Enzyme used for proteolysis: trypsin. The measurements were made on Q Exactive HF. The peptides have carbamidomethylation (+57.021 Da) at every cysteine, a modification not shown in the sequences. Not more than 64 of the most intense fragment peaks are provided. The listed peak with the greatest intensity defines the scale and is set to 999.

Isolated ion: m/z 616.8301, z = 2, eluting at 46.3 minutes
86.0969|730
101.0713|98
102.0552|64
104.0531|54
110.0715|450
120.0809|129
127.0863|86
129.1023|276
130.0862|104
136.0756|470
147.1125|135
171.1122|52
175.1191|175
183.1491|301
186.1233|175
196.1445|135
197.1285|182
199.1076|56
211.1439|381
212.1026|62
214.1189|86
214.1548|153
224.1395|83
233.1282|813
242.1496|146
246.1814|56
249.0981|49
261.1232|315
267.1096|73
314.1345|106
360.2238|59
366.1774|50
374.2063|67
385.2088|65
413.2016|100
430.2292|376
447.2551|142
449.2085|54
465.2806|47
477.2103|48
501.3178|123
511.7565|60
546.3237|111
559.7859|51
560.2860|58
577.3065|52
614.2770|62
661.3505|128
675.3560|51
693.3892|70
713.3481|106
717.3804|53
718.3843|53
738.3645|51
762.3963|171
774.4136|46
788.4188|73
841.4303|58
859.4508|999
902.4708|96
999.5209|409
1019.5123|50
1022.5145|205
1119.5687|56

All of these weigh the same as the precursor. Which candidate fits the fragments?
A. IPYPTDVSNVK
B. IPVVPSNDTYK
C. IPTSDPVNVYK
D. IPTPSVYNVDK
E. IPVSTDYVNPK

Best fit: A
Count the b and y ions that match: 15 for A, 6 for B, 6 for C, 6 for D and 6 for E.

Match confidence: 0.99
Labelled peaks:
859.4508	y8+
233.1282	int PY-CO
86.0969	imm L/I
136.0756	imm Y
211.1439	b2+
430.2292	y8++
261.1232	int PY
183.1491	a2+
129.1023	y1-H2O+
1022.5145	y9+
186.1233	int NV-CO
762.3963	y7+
447.2551	y4+
147.1125	y1+
661.3505	y6+
546.3237	y5+
314.1345	int PTD
130.0862	y1-NH3+
413.2016	int PTDV
214.1189	int NV
374.2063	b3+
614.2770	int PTDVSN
511.7565	y9++
360.2238	y3+
560.2860	y10++
246.1814	y2+
1119.5687	y10+
199.1076	int PT
171.1122	int PT-CO